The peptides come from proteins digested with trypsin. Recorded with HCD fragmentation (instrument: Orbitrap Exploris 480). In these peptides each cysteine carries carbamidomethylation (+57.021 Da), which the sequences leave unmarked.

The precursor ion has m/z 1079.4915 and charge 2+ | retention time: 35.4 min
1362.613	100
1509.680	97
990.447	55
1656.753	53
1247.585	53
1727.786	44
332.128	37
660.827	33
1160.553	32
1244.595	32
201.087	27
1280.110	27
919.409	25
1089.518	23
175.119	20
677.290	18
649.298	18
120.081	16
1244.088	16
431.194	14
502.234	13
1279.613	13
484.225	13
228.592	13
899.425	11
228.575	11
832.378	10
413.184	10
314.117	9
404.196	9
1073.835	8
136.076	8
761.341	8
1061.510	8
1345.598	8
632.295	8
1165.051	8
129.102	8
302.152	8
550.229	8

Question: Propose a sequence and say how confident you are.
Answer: EAMVAFFN(deam)SAVASAEEEQAR (confident, 99%)

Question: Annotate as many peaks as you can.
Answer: immonium F 120.081, y1 175.119, b2 201.087, int(AMV) 302.152, b3-H2O 314.117, b3 332.128, b4-H2O 413.184, b4 431.194, b5-H2O 484.225, b5 502.234, y5 632.295, b6 649.298, y6 761.341, y7 832.378, y8 919.409, y9 990.447, y10 1089.518, y11 1160.553, y12 1247.585, y13 1362.613, y14 1509.680, y15 1656.753, y16 1727.786

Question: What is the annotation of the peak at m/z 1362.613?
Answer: It is y13 at m/z 1362.613: the last 13 residues (NSAVASAEEEQAR), charge 1+.

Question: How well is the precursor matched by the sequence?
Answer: m/z (calc) = 1079.4915; error = 0.0 ppm.

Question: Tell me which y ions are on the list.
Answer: y1, y5, y6, y7, y8, y9, y10, y11, y12, y13, y14, y15 and y16.

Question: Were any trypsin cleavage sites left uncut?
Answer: No missed cleavages.